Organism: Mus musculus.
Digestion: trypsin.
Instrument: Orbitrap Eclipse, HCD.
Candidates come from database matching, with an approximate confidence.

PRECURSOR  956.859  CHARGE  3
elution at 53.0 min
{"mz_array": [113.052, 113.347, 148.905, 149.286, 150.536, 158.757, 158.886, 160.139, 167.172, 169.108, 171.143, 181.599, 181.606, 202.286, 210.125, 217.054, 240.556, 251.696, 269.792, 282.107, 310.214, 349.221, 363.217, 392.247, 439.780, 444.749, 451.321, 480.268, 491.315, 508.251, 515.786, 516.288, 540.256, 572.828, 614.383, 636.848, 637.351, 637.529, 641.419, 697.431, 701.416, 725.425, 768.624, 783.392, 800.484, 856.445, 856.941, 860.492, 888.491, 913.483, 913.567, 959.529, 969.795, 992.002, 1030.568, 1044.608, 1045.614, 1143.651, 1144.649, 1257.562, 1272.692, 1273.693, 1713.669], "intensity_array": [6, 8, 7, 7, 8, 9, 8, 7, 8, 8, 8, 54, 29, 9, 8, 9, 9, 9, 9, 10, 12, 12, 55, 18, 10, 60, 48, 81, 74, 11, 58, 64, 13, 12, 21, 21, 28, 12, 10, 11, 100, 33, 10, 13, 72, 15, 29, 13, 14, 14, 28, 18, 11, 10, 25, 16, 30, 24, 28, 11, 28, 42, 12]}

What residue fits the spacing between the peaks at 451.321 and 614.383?
The step is 163.062; tyrosine (Y) has residue mass 163.063 and matches it.

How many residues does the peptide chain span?
It has 21 residues.

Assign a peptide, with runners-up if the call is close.
(tmtpro)-SVPHYAAIEPNGNGLMIVSYK(tmtpro) (99%)

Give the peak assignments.
451.321 -> y1, 614.383 -> y2, 701.416 -> y3, 800.484 -> y4, 913.567 -> y5, 1044.608 -> y6, 392.247 -> b1, 491.315 -> b2, 725.425 -> b4, 363.217 -> b4^2, 888.491 -> b5, 444.749 -> b5^2, 959.529 -> b6, 480.268 -> b6^2, 1030.568 -> b7, 515.786 -> b7^2, 1143.651 -> b8, 1272.692 -> b9, 636.848 -> b9^2, 856.445 -> b14^2, 697.431 -> a4, 860.492 -> a5, 540.256 -> int PHYAA, 516.288 -> b7^2 iso1, 637.351 -> b9^2 iso1, 856.941 -> b14^2 iso1, 1144.649 -> b8 iso1, 1273.693 -> b9 iso1

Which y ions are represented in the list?
y1, y2, y3, y4, y5 and y6.

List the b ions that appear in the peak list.
b1, b2, b4, b5, b6, b7, b8, b9 and b14.

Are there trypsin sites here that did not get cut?
Count: 0.

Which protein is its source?
NudC domain-containing protein 1 (Nudcd1, Q6PIP5), residues 228 to 248.